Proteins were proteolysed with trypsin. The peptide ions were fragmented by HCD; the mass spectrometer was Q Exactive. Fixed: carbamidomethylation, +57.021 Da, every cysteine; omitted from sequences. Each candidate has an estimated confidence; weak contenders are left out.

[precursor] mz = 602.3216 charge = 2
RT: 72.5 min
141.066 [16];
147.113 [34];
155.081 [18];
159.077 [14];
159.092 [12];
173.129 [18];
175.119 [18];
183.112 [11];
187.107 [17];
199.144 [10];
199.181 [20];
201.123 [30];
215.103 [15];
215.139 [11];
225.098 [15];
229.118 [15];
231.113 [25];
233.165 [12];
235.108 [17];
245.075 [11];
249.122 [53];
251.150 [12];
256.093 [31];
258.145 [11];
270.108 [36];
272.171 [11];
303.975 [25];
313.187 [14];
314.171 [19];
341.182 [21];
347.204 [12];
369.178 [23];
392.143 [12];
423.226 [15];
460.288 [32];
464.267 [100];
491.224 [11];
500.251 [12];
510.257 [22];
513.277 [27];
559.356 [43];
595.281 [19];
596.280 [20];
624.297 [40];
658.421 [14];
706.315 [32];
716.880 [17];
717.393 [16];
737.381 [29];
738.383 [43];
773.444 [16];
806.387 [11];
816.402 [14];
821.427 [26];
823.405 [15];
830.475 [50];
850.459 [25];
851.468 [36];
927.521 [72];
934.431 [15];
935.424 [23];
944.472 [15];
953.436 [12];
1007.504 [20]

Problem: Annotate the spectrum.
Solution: 175.12 -> y1 +R, 347.20 -> y3 +TA, 460.29 -> y4 +L, 559.36 -> y5 +V, 658.42 -> y6 +V, 773.44 -> y7 +D, 830.48 -> y8 +G, 927.52 -> y9 +P, 464.27 -> y9++, 249.12 -> a2, 270.11 -> PGD internal, 314.17 -> DVV internal, 369.18 -> PGDV internal

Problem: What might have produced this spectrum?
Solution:
1. EFPGDVVLTAR	99%

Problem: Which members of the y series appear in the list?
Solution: y1, y3, y4, y5, y6, y7, y8 and y9.

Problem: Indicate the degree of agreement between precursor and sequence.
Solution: With a calculated m/z of 602.3220, the error comes to -0.7 ppm.

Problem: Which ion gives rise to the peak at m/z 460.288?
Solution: m/z 460.288, ion y4, the last 4 residues (LTAR), charge 1+.

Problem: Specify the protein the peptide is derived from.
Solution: Carbonyl reductase (NADPH) (CBR3, Q0VC97), residues 28 to 38.